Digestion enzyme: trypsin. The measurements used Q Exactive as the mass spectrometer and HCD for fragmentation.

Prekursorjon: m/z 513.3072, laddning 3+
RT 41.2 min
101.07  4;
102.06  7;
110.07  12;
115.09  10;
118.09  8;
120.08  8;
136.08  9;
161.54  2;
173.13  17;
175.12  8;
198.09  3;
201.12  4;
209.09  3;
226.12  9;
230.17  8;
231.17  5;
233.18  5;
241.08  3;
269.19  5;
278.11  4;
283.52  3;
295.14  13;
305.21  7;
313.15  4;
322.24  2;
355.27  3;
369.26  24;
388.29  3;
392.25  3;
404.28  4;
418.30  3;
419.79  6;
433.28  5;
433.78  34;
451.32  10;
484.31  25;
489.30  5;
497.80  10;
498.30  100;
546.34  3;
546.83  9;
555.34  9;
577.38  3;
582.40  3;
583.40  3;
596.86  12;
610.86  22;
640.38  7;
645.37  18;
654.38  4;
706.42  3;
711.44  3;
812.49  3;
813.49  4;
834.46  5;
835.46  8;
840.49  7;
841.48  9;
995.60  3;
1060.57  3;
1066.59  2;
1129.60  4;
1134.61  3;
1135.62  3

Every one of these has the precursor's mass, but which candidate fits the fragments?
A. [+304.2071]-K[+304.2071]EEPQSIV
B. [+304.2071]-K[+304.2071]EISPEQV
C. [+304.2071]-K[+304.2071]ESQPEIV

A. For the b and y ions, the match counts are 9 for A, 3 for B and 5 for C.

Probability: 0.99
Fragment matches:
101.07,Q immonium
102.06,E immonium
118.09,y1+
173.13,SI-CO internal
201.12,SI internal
226.12,PQ internal
231.17,y2+
295.14,PQS-H2O internal
305.21,intact tag
313.15,PQS internal
369.26,b1++
433.78,b2++
489.30,b3-H2O++
498.30,b3++
546.83,b4++
610.86,b5++
645.37,b6-H2O++
654.38,b6++
995.60,b3+